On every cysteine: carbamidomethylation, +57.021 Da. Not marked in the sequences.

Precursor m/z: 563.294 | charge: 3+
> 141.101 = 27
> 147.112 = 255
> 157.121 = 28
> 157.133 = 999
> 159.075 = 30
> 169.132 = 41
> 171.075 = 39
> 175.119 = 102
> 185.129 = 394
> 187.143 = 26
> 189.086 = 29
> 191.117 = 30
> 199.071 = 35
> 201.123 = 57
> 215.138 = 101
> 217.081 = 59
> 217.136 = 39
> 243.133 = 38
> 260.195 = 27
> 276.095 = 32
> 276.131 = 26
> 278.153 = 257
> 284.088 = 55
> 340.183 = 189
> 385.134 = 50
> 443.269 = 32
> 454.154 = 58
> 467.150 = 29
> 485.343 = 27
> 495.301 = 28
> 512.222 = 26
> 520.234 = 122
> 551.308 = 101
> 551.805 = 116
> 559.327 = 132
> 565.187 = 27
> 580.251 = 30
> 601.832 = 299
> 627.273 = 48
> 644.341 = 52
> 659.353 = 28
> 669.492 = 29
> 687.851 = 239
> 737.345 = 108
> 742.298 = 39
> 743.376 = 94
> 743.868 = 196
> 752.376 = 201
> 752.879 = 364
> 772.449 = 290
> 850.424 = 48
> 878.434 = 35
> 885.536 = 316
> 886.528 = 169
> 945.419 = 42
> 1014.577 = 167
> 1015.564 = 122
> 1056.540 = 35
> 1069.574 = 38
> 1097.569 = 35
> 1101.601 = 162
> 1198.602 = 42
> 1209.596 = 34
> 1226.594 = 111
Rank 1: ALEGDTSEIGRPAIMK
ID confidence: confident, 99%
Mods: none | Backbone bonds with an ion: 12 of 15 | Protein's organism: Bdellovibrio bacteriovorus | Measured neutral mass: 1686.860 Da | Order not shown by the fragments: A1-L2, G10-R11, A13-I14
Assignments:
147.112: y1
278.153: y2
559.327: y5
772.449: y7
885.536: y8
443.269: y8 2+
1014.577: y9
1101.601: y10
551.308: y10 2+
601.832: y11 2+
659.353: y12 2+
687.851: y13 2+
752.376: y14 2+
185.129: b2
1226.594: b12
743.376: y14-H2O 2+
743.868: y14-NH3 2+
157.133: a2
1198.602: a12
171.075: TS-H2O internal
189.086: TS internal
199.071: DT-H2O internal
215.138: LE-CO internal
217.081: DT internal
243.133: LE internal
551.805: y10 2+ isotope
752.879: y14 2+ isotope

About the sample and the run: Sample conditions: organism: Bdellovibrio bacteriovorus; material: cells; extract: whole cell extract; method: Q Exactive, HCD, 120 min gradient. Digestion: trypsin. Fragmentation by HCD.